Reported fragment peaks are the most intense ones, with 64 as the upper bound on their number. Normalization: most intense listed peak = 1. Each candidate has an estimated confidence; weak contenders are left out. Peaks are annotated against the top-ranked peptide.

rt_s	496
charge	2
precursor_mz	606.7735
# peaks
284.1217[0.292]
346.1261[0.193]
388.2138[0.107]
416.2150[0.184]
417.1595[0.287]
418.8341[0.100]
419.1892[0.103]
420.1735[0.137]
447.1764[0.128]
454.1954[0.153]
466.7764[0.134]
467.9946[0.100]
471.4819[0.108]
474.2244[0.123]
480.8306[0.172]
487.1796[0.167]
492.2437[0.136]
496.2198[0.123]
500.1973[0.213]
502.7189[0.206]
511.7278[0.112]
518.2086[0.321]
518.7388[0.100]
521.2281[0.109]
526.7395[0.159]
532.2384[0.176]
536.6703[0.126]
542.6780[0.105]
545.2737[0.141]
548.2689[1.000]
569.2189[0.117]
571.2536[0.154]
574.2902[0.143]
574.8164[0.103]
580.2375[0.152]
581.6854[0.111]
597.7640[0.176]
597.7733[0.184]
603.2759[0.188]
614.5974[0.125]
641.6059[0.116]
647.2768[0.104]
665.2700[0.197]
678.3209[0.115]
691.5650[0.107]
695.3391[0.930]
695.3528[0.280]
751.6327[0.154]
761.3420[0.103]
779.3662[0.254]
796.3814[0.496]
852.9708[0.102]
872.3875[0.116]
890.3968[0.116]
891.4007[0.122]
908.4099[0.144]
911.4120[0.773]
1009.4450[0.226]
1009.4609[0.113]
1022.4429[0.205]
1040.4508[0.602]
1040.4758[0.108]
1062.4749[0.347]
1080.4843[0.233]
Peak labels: 420.17 [y4]; 548.27 [y5 +K]; 695.34 [y6 +F]; 796.38 [y7 +T]; 911.41 [y8 +D]; 1040.45 [y9 +E]; 571.25 [y10²⁺ +T]; 417.16 [b4]; 518.21 [b5 +T]; 665.27 [b6 +F]; 908.41 [b8 +KD]; 1009.45 [b9 +T]; 1080.48 [b10 +A]; 779.37 [y7-NH3]; 1022.44 [y9-H2O]; 511.73 [y9-H2O²⁺]; 284.12 [b3-H2O]; 500.20 [b5-H2O]; 647.28 [b6-H2O]; 890.40 [b8-H2O]; 496.22 [b9-H2O²⁺]; 1062.47 [b10-H2O]; 532.24 [b10-NH3²⁺]; 597.76 [prec-H2O²⁺]; 346.13 [internal TED]; 416.22 [internal KDTA]; 492.24 [internal DTFK]; 891.40 [b8-H2O iso1]
Possible sequences:
  ATEDTFKDTAN: 0.99
Share of listed intensity explained: 63%; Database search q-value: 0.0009; Stretches of unproven order: none

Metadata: The sample comes from Mus musculus. Sample conditions: material: kidney; extract: endogenous peptide extract. Was there a digestion step? No, the peptides were measured without protease treatment. The mass spectrometer used for acquisition was timsTOF HT.